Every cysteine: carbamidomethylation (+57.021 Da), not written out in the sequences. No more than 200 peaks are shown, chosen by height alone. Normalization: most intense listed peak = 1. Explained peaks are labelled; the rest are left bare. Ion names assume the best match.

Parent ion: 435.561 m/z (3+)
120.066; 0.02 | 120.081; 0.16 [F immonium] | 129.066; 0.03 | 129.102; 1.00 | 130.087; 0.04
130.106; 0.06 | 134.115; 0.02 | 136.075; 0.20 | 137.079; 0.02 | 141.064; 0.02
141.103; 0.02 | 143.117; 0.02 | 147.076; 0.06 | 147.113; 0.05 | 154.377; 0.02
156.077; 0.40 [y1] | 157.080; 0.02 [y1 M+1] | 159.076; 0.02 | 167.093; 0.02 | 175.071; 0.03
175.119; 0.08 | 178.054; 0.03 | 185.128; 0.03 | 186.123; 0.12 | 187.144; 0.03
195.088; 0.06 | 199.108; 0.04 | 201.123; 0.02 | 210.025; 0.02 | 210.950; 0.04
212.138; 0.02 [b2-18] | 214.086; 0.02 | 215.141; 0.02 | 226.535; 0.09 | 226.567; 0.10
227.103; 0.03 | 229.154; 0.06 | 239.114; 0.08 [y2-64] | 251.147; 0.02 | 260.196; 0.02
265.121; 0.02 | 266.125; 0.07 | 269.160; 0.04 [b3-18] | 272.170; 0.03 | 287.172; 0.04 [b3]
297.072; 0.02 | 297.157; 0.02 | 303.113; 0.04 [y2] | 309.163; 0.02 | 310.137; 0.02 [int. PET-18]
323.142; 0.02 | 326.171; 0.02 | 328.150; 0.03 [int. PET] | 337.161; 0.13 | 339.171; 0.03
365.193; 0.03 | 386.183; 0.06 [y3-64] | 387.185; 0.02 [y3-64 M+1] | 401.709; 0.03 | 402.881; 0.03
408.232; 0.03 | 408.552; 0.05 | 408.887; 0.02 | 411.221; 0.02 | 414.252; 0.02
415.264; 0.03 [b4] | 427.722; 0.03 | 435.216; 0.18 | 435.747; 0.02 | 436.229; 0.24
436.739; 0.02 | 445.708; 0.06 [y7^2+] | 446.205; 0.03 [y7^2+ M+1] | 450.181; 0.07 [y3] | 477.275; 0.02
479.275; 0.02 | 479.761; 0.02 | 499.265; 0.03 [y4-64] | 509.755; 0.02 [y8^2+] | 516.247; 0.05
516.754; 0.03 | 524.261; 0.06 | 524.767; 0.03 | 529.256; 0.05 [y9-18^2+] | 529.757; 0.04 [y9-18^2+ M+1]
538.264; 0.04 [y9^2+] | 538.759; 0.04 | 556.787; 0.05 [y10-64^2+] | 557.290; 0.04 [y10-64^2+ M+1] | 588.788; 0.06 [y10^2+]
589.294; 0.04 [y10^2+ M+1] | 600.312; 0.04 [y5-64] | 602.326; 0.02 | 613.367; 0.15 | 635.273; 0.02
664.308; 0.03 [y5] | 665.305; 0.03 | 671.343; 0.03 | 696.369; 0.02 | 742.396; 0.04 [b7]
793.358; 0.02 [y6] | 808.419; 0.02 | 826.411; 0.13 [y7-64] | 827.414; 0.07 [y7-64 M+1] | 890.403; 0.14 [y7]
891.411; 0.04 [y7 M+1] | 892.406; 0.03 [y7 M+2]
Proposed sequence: KTGKPETIFM(ox)H
Match confidence: firm, 99%
Mods: oxidation on M10
Monoisotopic mass: 1303.6595 Da
Explained intensity: 32%
Backbone bonds with an ion: 10 of 10
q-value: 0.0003
From protein: Ornithine carbamoyltransferase (argF, A0ABX5QQI8)
Protein positions: 261-271
Measured neutral mass: 1303.661 Da
Specificity: one end was not made by the enzyme
Residues whose order the peaks leave open: none

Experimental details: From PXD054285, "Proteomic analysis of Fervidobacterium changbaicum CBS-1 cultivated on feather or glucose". The sample originates from Fervidobacterium changbaicum. The sample: strain: CBS-1; genome: CP026721. The protease here was trypsin. Acquired on Orbitrap Exploris 480.